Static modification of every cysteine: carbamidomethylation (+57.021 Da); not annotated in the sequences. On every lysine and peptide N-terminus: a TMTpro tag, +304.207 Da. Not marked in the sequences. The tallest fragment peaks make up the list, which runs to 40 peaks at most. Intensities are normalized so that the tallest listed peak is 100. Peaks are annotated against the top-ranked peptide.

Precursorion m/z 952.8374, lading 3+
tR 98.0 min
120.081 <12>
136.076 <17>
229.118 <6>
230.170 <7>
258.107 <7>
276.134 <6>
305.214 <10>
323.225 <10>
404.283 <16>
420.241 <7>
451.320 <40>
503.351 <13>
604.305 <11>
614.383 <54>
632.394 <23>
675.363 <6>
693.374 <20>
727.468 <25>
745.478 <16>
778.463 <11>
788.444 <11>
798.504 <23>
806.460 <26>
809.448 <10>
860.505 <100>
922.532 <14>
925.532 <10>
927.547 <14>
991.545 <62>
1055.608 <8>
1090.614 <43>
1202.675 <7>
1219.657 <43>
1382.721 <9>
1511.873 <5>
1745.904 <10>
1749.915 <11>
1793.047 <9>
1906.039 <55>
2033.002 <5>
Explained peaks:
y1: 451.320
y2: 614.383
y3: 727.468
y4: 798.504
y5: 927.547
y6: 1055.608
y7: 1202.675
b1: 404.283
b2: 503.351
b3: 632.394
b4: 745.478
b5: 860.505
b6: 991.545
b7: 1090.614
b8: 1219.657
b9: 1382.721
int VE: 229.118
int QE: 258.107
int QF: 276.134
Imm-F: 120.081
Imm-Y: 136.076
cleaved tag: 305.214
Best match: VVELDMVEYGSQFQEALYK
Posterior probability: 0.99
Modifications: only the fixed ones
Elemental formula: C118[13C]14H204N24[15N]4O39S
Bond coverage: 16 of 18

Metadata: The sample is from Rattus norvegicus. For digestion, trypsin was used. Run on Q Exactive HF.